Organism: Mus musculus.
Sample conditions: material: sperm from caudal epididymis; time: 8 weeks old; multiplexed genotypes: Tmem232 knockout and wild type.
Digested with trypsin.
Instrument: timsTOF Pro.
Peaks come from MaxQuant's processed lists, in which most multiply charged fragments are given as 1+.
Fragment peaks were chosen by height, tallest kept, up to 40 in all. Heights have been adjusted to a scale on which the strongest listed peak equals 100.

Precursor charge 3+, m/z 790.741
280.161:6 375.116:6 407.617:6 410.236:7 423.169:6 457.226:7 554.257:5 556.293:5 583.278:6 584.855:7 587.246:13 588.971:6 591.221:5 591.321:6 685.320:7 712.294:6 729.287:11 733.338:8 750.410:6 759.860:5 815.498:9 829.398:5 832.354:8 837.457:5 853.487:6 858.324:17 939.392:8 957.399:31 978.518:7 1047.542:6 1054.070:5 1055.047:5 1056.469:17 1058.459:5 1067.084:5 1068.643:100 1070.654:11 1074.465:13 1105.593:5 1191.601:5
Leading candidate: AQGDPMEEVVM[Oxidation]VPGVQNSLLLK 90%
Modified residues: oxidation on M11
Molecular formula: C102H172N26O34S2
Theoretical neutral mass: 2369.1971 Da
Intensity explained: 49%
Bond coverage: 6 of 21
Protein match: Collagen alpha-1(XIV) chain (Col14a1, B7ZNH7)
Precursor neutral mass: 2369.201 Da
Peak assignments:
280.161 6 ?
375.116 6 ?
407.617 6 ?
410.236 7 ?
423.169 6 ?
457.226 7 ?
554.257 5 ?
556.293 5 ?
583.278 6 ?
584.855 7 ?
587.246 13 ?
588.971 6 ?
591.221 5 ?
591.321 6 ?
685.320 7 PMEEVV internal
712.294 6 ?
729.287 11 b7
733.338 8 ?
750.410 6 ?
759.860 5 ?
815.498 9 y7
829.398 5 ?
832.354 8 ?
837.457 5 ?
853.487 6 ?
858.324 17 b8
939.392 8 b9-H2O
957.399 31 b9
978.518 7 ?
1047.542 6 ?
1054.070 5 ?
1055.047 5 ?
1056.469 17 b10
1058.459 5 ?
1067.084 5 ?
1068.643 100 y10
1070.654 11 ?
1074.465 13 ?
1105.593 5 ?
1191.601 5 ?